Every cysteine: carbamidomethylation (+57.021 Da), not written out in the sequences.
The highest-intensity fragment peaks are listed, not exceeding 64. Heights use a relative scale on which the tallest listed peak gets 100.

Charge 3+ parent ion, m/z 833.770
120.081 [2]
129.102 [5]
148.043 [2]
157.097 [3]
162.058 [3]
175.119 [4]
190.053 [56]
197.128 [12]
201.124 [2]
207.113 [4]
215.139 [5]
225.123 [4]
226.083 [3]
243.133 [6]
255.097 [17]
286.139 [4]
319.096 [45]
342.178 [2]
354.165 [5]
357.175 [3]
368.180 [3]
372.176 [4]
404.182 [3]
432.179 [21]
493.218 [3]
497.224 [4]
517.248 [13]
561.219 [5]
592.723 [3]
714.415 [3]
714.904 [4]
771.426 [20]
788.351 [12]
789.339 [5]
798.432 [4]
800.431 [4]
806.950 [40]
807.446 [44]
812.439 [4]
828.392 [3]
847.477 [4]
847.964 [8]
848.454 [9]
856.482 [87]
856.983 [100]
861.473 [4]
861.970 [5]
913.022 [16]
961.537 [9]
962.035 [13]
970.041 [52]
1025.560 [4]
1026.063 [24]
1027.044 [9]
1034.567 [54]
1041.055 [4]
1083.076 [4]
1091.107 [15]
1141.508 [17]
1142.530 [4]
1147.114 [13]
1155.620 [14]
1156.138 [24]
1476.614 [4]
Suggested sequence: [+42.0106]-M[+15.9949]ELENIVANTVLLKAREGGGGNR
Estimated probability: 99%
Modifications: acetylation on the N-terminus and oxidation on M1 | Formula: C104H179N33O36S | Calculated monoisotopic mass: 2498.2911 Da | Matched intensity: 84% | Backbone bonds with an ion: 11 of 22 | Organism: Homo sapiens | Stretches of unproven order: T10-E17, G18-N22
Ions assigned:
162.058: a1
175.119: y1
190.053: b1
201.124: int TV
215.139: int EL-CO
225.123: int EL-H2O
243.133: int EL
255.097: b2-CH4SO
319.096: b2
354.165: int ELE-H2O
357.175: int LEN
368.180: b3-CH4SO
372.176: int ELE
404.182: a3
432.179: b3
497.224: b4-CH4SO
517.248: y6
561.219: b4
714.415: y14++
771.426: y15++
788.351: b6
798.432: y16-NH3++
806.950: y16++
807.446: y16++ 13C
812.439: parent-CH4SO+++
847.477: y17-H2O++
847.964: y17-NH3++
856.482: y17++
856.983: y17++ 13C
913.022: y18++
961.537: y19-NH3++
962.035: y19-NH3++ 13C
970.041: y19++
1025.560: y20-H2O++
1026.063: y20-NH3++
1034.567: y20++
1091.107: y21++
1147.114: y22-NH3++
1155.620: y22++

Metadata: Source organism: Homo sapiens. Protein digestion was performed with trypsin. Precursor fragmentation: HCD.